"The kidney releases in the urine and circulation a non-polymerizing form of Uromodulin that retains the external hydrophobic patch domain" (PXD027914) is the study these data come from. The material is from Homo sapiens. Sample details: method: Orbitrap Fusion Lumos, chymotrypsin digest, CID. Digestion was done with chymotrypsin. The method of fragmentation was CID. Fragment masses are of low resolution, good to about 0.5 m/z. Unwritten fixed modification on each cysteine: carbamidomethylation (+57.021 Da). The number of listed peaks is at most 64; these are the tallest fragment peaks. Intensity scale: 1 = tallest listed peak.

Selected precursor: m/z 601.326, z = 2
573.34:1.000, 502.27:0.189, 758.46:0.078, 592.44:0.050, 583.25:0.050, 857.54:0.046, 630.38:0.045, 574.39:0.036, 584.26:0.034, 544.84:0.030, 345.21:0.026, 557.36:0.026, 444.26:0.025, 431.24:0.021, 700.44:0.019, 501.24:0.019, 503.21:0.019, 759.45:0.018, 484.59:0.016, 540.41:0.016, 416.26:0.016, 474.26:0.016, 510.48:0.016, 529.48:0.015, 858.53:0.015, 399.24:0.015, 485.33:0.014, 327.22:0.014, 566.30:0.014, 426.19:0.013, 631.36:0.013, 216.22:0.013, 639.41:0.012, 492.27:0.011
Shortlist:
1) SGAEVKKPGESL [99%]
Modified residues: none | Monoisotopic mass: 1200.6350 Da | Matched intensity: 28% | Cleavages seen: 4 of 11 | Observed mass: 1200.637 Da | Order not shown by the fragments: S1-E4, P8-L12
Matched peaks:
573.34:1.000 ?, 502.27:0.189 y5, 758.46:0.078 y7, 592.44:0.050 parent-H2O++, 583.25:0.050 ?, 857.54:0.046 y8, 630.38:0.045 y6, 574.39:0.036 ?, 584.26:0.034 ?, 544.84:0.030 ?, 345.21:0.026 b4, 557.36:0.026 ?, 444.26:0.025 b5, 431.24:0.021 ?, 700.44:0.019 b7, 501.24:0.019 ?, 503.21:0.019 y5 iso1, 759.45:0.018 y7 iso1, 484.59:0.016 ?, 540.41:0.016 ?, 416.26:0.016 ?, 474.26:0.016 ?, 510.48:0.016 ?, 529.48:0.015 ?, 858.53:0.015 y8 iso1, 399.24:0.015 ?, 485.33:0.014 ?, 327.22:0.014 ?, 566.30:0.014 ?, 426.19:0.013 ?, 631.36:0.013 y6 iso1, 216.22:0.013 ?, 639.41:0.012 ?, 492.27:0.011 ?